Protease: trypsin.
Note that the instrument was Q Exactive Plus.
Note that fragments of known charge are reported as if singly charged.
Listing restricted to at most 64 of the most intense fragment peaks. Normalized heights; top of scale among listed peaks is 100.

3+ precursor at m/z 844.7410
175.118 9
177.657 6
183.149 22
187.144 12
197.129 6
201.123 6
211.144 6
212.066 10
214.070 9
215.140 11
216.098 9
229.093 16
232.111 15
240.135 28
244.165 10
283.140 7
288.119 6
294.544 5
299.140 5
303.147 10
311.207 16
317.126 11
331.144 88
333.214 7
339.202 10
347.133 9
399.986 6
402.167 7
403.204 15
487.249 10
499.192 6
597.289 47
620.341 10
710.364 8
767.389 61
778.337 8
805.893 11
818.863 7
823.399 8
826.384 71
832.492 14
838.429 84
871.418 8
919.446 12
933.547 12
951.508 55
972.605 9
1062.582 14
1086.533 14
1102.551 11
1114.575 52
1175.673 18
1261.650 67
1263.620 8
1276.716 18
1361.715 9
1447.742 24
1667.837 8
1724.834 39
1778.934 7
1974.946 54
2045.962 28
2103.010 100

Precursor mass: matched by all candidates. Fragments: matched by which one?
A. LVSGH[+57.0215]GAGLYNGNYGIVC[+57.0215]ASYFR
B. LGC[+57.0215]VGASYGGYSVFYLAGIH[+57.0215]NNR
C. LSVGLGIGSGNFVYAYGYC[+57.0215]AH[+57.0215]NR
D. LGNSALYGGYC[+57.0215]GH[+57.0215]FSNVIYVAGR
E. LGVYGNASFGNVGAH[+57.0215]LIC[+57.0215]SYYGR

Option B: LGC[+57.0215]VGASYGGYSVFYLAGIH[+57.0215]NNR.

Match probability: 0.90
Peak annotations:
175.12 → y1
403.20 → y3
597.29 → y4
299.14 → y4 2+
710.36 → y5
767.39 → y6
838.43 → y7
951.51 → y8
1114.58 → y9
1261.65 → y10
1447.74 → y12
805.89 → y13 2+
1667.84 → y14
1724.83 → y15
1974.95 → y17
2045.96 → y18
2103.01 → y19
331.14 → b3
303.15 → a3
216.10 → internal GAS
229.09 → internal NN
317.13 → internal GC[+57.0215]V